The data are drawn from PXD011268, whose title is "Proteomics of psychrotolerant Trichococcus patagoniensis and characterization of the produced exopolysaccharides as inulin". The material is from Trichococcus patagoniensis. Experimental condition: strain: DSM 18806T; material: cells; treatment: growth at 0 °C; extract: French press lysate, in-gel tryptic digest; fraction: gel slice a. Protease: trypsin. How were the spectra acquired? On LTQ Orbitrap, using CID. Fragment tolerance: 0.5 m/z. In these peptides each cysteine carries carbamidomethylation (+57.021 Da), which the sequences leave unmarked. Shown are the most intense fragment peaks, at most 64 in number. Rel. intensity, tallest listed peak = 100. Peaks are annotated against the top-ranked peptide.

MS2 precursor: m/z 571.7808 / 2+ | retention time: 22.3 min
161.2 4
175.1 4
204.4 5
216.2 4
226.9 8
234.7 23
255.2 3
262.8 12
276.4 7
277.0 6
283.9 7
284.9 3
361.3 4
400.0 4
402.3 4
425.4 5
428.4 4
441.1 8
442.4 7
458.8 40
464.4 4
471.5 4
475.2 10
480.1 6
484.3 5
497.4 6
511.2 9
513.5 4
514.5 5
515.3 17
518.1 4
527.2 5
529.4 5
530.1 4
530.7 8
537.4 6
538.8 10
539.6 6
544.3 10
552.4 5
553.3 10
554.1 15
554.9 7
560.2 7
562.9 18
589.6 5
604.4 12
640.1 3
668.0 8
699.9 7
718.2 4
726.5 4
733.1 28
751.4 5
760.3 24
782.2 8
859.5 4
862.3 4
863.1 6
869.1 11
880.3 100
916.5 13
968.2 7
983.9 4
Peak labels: 175.1 y1 +R, 475.2 y4 +NSV, 733.1 y6 +EE, 880.3 y7 +F, 262.8 b2 +VY, 538.8 b4 +FE, 668.0 b5 +E, 782.2 b6 +N, 869.1 b7 +S, 968.2 b8 +V, 862.3 y7-H2O, 640.1 a5, 562.9 p-H2O++
Proposed peptide: VYFEENSVR - 99%
PTMs: none | Elemental formula: C51H75N13O17 | Calculated mass: 1141.5404 Da | Mass error: +5.8 ppm | Intensity explained: 37% | Bond coverage: 7 of 8 | Taxon: Trichococcus patagoniensis | Order not shown by the fragments: V1-Y2